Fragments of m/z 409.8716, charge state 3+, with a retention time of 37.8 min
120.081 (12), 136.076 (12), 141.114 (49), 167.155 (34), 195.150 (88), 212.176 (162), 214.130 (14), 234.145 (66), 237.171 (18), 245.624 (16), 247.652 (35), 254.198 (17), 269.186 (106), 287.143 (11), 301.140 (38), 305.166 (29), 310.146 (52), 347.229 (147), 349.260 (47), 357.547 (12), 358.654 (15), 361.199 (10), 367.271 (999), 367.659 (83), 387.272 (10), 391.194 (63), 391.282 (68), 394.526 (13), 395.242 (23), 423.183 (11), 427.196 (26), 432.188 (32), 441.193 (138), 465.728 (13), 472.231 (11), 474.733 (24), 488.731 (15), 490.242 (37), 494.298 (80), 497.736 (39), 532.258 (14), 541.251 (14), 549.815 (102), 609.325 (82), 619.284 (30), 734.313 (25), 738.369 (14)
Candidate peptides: {"GRFEEDFISK": "99%"}
Modified residues: none
Elemental formula: C55H82N14O18
Share of listed intensity explained: 35%
Bonds covered: 8 of 9
Protein: Sorting nexin-18 (SNX18, Q96RF0)
Position in protein: 342-351
Neutral mass: 1226.593 Da
Explained peaks: {"234.15": "y2", "347.23": "y3", "494.30": "y4", "247.65": "y4++", "609.33": "y5", "305.17": "y5++", "738.37": "y6", "214.13": "b2", "361.20": "b3", "490.24": "b4", "245.62": "b4++", "619.28": "b5", "310.15": "b5++", "734.31": "b6", "367.66": "b6++", "441.19": "b7++", "497.74": "b8++", "541.25": "b9++", "472.23": "b4-H2O", "301.14": "b5-H2O++", "358.65": "b6-H2O++", "432.19": "b7-H2O++", "488.73": "b8-H2O++", "120.08": "F immonium"}

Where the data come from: The sample originates from Homo sapiens. A protease was not used on the sample before the peptides were measured. Fragmentation | CID.